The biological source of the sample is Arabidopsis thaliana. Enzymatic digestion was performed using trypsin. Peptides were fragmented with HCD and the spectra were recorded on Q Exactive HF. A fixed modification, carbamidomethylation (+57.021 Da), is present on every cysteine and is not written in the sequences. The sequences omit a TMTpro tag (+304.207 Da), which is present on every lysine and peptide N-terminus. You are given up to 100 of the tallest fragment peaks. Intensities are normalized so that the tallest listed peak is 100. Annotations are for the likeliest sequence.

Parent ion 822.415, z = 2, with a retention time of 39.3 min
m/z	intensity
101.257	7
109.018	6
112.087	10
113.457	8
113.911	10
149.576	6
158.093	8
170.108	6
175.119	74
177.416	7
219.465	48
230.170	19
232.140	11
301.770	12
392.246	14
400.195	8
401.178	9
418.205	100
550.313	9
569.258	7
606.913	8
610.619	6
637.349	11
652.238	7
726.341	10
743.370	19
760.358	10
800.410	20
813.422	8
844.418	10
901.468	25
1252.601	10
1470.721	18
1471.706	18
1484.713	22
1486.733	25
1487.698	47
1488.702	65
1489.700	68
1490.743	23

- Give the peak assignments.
  175.119 -> y1 +R, 418.205 -> y3 +QD, 743.370 -> y6 +PLD, 844.418 -> y7 +T, 392.246 -> b1 +S, 550.313 -> b3 +SA, 637.349 -> b4 +S, 800.410 -> b5 +Y, 901.468 -> b6 +T, 158.093 -> y1-NH3, 400.195 -> y3-H2O, 401.178 -> y3-NH3, 726.341 -> y6-NH3, 569.258 -> int PLDQD, 112.087 -> Imm-R-NH3

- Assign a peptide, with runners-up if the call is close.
  SSASYTPLDQDR, very strong, 99%

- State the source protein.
  F18B13.11 protein (F19K16.1, Q9S7T4), residues 124 to 135 (shared; other genes: 2).

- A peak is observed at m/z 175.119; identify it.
  mz=175.119; ion=y1; description=the last residue (R), charge 1+

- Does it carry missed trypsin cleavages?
  It has none.